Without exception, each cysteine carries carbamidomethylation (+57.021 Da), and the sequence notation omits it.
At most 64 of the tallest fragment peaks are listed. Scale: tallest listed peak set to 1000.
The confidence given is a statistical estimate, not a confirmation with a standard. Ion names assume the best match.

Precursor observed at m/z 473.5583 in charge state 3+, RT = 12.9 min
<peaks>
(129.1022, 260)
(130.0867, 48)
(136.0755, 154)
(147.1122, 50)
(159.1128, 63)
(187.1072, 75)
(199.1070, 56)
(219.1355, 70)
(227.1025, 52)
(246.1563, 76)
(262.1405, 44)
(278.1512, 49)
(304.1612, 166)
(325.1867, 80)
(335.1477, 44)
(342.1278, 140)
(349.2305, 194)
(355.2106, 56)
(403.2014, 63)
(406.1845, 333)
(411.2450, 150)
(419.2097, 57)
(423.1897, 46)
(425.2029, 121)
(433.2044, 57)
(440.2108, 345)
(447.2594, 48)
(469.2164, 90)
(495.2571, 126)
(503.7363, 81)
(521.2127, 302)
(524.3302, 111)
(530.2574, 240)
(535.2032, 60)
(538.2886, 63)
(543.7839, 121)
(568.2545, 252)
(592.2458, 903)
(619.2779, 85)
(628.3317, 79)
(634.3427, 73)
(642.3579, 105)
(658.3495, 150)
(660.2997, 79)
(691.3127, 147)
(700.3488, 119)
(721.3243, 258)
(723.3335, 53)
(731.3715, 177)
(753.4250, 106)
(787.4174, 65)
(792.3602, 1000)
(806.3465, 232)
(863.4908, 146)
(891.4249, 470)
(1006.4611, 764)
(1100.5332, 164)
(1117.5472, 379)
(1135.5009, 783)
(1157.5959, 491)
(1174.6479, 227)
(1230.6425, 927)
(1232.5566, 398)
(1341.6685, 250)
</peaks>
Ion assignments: 159.11 = a2 | 187.11 = b2 | 304.16 = y2 | 342.13 = int(PED) | 433.20 = y3 | 503.74 = y8^2+ | 568.25 = y9^2+ | 660.30 = y11^2+ | 721.32 = y5 | 792.36 = y6 | 891.42 = y7 | 1006.46 = y8 | 1135.50 = y9 | 1232.56 = y10
Proposed sequence: VSPEDVAKCEER, probability 99%
Modifications: only the fixed ones; Calculated monoisotopic mass: 1417.6507 Da; Matched intensity: 35%; Bonds covered: 9 of 11; Neutral mass: 1417.653 Da

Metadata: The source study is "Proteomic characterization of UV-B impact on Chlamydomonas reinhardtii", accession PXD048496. Material from Chlamydomonas reinhardtii was analysed. Conditions of this sample: material: cells, membrane-enriched pellet; treatment: UV-B; time: 16 h; medium: High Salt Medium. Digested with trypsin. The spectra were recorded on Q Exactive HF.